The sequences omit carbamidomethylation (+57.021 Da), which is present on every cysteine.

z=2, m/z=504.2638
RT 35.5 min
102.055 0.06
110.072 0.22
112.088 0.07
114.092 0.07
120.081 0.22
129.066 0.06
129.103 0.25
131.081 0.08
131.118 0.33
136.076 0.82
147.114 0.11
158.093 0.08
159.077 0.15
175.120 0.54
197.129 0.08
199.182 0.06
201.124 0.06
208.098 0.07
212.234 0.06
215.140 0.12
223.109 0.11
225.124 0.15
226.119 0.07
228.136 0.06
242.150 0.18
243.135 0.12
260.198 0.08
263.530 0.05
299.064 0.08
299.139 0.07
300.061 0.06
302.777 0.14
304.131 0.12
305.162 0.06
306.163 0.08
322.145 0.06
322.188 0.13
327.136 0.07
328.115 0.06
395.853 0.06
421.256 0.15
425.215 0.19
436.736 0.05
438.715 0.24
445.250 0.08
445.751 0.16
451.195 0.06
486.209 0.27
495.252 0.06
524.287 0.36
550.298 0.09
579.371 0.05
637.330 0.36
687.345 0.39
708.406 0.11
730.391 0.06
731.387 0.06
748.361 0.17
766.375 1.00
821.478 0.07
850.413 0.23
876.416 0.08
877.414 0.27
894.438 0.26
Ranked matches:
1. IQESEVFR 99%
Formula: C44H70N12O15 | Calculated mass: 1006.5084 Da | Share of listed intensity explained: 41% | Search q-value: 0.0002 | Measured neutral mass: 1006.513 Da
Peak assignments: 175.120 y1 +R | 322.188 y2 +F | 421.256 y3 +V | 550.298 y4 +E | 637.330 y5 +S | 766.375 y6 +E | 894.438 y7 +Q | 242.150 b2 +IQ | 158.093 y1-NH3 | 305.162 y2-NH3 | 748.361 y6-H2O | 876.416 y7-H2O | 877.414 y7-NH3 | 438.715 y7-H2O 2+ | 225.124 b2-NH3 | 495.252 prec-H2O 2+ | 102.055 immonium E | 112.088 immonium R-NH3 | 120.081 immonium F

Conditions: Species in the dataset: Mus musculus and Rattus norvegicus. Proteins were cut into peptides with trypsin. Precursors were fragmented using HCD.